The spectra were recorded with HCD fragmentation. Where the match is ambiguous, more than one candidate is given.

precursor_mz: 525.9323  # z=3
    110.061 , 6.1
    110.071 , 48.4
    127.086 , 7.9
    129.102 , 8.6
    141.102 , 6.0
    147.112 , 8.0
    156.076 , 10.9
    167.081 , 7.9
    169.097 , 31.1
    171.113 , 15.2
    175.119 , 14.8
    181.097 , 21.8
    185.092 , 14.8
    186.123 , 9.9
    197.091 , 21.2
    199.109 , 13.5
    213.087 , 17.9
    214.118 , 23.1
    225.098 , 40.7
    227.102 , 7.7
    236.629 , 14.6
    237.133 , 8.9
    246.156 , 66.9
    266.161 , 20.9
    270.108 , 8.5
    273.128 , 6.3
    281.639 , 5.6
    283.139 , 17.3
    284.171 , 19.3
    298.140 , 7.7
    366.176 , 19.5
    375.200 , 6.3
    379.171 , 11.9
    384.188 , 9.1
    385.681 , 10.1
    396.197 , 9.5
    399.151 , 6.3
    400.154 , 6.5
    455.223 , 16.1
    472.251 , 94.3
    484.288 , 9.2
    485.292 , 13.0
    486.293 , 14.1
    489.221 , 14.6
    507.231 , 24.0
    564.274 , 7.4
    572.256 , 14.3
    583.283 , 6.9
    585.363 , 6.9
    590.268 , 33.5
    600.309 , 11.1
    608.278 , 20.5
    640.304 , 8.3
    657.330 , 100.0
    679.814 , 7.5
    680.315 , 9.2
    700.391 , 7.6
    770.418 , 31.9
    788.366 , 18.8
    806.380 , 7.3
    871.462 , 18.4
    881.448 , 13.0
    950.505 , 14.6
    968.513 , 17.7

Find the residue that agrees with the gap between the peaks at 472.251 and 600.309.
Spacing 128.058 -> glutamine (Q), residue mass 128.059.

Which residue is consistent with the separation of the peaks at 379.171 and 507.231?
The observed gap, 128.060, agrees with the residue mass of glutamine (Q), 128.059.

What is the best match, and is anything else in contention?
HSPGQTPTLGQPEAR
Match confidence: almost certain

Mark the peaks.
657.330 = y6; 472.251 = y4; 246.156 = y2; 110.071 = Imm-H; 225.098 = b2; 590.268 = b6-H2O; 770.418 = y7; 507.231 = b5; 181.097 = int(TP-H2O); 608.278 = b6; 788.366 = b8-H2O; 871.462 = y8; 968.513 = y9; 283.139 = int(PGQ); 455.223 = y4-NH3; 171.113 = int(LG); 185.092 = int(SP); 175.119 = y1; 489.221 = b5-H2O; 236.629 = y4 2+; 950.505 = y9-H2O; 199.109 = int(TP); 379.171 = b4; 600.309 = y5; 384.188 = int(PGQT); 237.133 = y4 2+ isotope; 640.304 = y6-NH3; 167.081 = int(SP-H2O); 298.140 = int(PEA); 227.102 = int(PE); 806.380 = b8; 583.283 = y5-NH3; 375.200 = y3